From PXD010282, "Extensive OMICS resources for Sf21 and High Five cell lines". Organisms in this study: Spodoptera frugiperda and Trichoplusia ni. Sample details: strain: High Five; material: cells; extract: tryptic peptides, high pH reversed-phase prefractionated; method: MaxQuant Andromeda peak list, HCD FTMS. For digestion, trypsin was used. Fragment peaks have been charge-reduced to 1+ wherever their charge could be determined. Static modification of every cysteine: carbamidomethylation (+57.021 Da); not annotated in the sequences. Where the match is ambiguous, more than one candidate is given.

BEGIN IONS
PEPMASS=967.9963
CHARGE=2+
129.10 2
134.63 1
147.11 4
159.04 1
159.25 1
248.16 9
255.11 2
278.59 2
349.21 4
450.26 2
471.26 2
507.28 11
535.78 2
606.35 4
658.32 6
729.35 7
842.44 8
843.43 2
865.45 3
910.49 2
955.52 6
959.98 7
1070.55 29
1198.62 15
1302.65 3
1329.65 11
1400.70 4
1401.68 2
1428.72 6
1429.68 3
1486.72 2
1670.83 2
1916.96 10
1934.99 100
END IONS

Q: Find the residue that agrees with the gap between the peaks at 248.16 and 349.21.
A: Subtraction gives 101.05, which matches the residue mass of threonine (T) (101.05).

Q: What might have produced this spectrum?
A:
1. DRDGTIALLDQMVGTTTK (99%)

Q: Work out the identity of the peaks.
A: 129.10: y1-H2O; 147.11: y1; 248.16: y2; 255.11: b2-NH3; 349.21: y3; 450.26: y4; 507.28: y5; 535.78: b10^2+; 606.35: y6; 658.32: b6; 729.35: b7; 842.44: b8; 865.45: y8; 910.49: y17^2+; 955.52: b9; 1070.55: b10; 1198.62: b11; 1329.65: b12; 1428.72: b13; 1670.83: b16-NH3; 1934.99: p